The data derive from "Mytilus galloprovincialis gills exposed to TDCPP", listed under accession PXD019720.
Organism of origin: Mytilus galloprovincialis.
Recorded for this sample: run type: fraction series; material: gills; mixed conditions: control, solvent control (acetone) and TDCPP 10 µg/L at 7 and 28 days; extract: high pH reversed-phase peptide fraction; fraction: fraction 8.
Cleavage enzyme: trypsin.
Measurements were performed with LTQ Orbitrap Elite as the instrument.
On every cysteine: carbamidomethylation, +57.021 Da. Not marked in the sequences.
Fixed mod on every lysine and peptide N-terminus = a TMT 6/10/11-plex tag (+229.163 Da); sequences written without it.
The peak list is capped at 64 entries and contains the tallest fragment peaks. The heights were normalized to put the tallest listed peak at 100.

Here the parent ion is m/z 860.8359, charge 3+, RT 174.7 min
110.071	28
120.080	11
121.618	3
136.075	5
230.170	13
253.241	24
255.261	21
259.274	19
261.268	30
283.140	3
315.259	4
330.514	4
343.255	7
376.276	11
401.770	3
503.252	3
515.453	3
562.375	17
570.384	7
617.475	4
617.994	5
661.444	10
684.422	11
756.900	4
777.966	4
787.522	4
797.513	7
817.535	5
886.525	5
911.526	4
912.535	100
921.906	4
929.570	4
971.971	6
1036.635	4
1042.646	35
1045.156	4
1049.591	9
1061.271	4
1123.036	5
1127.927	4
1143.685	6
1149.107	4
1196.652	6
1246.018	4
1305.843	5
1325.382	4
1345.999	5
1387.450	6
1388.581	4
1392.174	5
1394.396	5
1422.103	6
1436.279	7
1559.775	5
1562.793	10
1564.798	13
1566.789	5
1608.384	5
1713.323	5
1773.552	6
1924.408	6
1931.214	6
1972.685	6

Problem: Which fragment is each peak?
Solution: imm(H) at 110.07, imm(F) at 120.08, intact tag at 230.17, int PQG at 283.14, a1 at 315.26, b1 at 343.26, y1 at 376.28, y3 at 562.38, b3 at 570.38, y4 at 661.44, b4 at 684.42, b5 at 797.51, y6 at 817.54, b6 at 912.54, y8 at 1042.65, b7 at 1049.59, y9 at 1143.69, b8 at 1196.65

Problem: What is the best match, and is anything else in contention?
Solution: LLNNLDHFQITPQGVVSVK (confidence 99%)

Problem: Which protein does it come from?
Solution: Protocadherin Fat 4 (MGAL_10B063064, A0A8B6DLH2), residues 1424 to 1442.

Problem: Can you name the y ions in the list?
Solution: y1, y3, y4, y6, y8 and y9.